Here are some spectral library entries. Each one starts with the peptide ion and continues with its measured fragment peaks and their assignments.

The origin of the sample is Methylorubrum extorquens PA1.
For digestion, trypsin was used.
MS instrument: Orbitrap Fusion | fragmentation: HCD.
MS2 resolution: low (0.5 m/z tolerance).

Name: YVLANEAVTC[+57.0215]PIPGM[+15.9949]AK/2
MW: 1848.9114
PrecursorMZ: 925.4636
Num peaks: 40
129.19 20 y1-H2O
136.13 13
235.11 20 a2
263.12 47 b2
315.05 18
327.12 12
341.18 21
348.31 12 a3
369.24 15
376.18 28 b3
430.38 16
455.22 52
476.32 14
479.96 13
485.71 16
519.33 100 y5
596.03 17
633.96 15
644.86 22
648.00 13
673.45 22 b6-NH3
729.49 36 y7
737.15 13
744.44 17 b7-NH3
772.57 17
773.33 14
786.54 22
801.05 14
829.45 21
843.65 14
860.69 24 b8
889.36 19 y8
890.26 14 y8 iso1
897.74 14
907.58 18
987.07 13
990.58 49 y9
1025.78 14
1089.65 16 y10
1228.76 14
Chance of being right: 0.98

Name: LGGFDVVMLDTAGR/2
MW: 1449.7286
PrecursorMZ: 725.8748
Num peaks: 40
187.28 13
212.17 17
227.92 20 b3
290.31 22
320.20 13
347.13 21 a4
387.18 15 y4-NH3
395.87 13
404.22 18 y4
424.20 20
447.25 35
458.11 16
470.60 19
490.14 21 b5
519.16 20 y5
571.32 21 b6-H2O
587.69 15
589.34 24 b6
593.34 15
597.23 14
632.42 33 y6
662.98 28
685.33 36
688.32 19 b7
691.71 32
696.23 21
713.93 44
717.19 26 p-H2O++
719.60 100
720.28 68
721.36 19
763.41 57 y7
764.63 22
802.87 15
862.50 88 y8
863.60 23 y8 iso1
914.49 14 b9-H2O
915.50 14
961.68 31 y9
1076.67 29 y10
Chance of being right: 0.99

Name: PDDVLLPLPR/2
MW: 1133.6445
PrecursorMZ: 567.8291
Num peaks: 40
120.18 15
129.25 26
136.06 17
175.04 14 y1
185.21 17 a2
186.92 10
213.12 27 b2
255.19 12 y2-NH3
272.22 15 y2
328.05 78 b3
328.88 12
381.10 11
385.00 11
399.16 30 a4
427.20 29 b4
440.23 11
468.24 10
482.25 100 y4
483.29 14 y4 iso1
505.23 12
512.38 17
525.01 11
527.42 16
528.18 19
533.28 15
534.20 11
540.21 28 b5
556.30 59
561.22 15
562.10 92
595.41 57 y5
596.46 16 y5 iso1
614.05 11
625.33 11 a6
708.56 60 y6
709.49 13 y6 iso1
807.64 15 y7
905.37 12
922.62 28 y8
1037.65 19 y9
Chance of being right: 0.99